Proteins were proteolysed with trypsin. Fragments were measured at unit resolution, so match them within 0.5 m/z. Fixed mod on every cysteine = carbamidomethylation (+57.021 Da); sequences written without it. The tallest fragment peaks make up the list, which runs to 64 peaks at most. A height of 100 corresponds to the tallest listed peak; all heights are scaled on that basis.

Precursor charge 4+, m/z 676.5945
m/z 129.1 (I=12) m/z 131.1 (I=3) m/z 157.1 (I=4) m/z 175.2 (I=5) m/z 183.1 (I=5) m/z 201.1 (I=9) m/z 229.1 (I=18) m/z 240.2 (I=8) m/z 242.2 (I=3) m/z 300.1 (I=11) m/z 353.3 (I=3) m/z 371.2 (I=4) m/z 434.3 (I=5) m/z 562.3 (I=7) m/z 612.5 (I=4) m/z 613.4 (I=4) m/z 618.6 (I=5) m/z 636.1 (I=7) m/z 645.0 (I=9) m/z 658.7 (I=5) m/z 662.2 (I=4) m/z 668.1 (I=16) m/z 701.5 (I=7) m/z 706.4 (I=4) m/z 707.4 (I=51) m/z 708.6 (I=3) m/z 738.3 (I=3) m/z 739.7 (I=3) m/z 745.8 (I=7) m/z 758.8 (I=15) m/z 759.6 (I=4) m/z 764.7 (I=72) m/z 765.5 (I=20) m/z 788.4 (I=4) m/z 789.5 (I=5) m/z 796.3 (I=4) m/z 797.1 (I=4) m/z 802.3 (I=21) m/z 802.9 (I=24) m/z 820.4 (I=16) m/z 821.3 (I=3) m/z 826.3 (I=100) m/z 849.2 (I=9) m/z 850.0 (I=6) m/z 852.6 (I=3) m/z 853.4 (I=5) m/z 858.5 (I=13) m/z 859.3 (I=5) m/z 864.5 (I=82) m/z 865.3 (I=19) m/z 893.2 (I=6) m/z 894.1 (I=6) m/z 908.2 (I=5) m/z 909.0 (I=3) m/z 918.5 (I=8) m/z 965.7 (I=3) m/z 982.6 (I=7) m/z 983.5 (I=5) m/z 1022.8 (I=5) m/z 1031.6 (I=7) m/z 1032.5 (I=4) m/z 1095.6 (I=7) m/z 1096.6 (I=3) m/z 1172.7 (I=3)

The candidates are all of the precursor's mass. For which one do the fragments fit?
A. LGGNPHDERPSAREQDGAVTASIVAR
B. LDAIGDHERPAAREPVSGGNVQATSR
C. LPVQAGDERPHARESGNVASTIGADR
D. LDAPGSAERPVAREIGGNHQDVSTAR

Answer: B
A count of matched b and y ions gives 8 for A, 16 for B, 6 for C and 8 for D.

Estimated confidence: confident
Annotation:
864.5,b_16++
764.7,y_22+++ or y_15++
707.4,y_20+++
802.3,y_23+++
229.1,b_2
858.5,y_25-H2O+++ or y_25-NH3+++
300.1,b_3
201.1,a_2
849.2,y_17++
562.3,y_5
175.2,y_1
434.3,y_4
908.2,b_17++
157.1,y_1-H2O
1172.7,y_12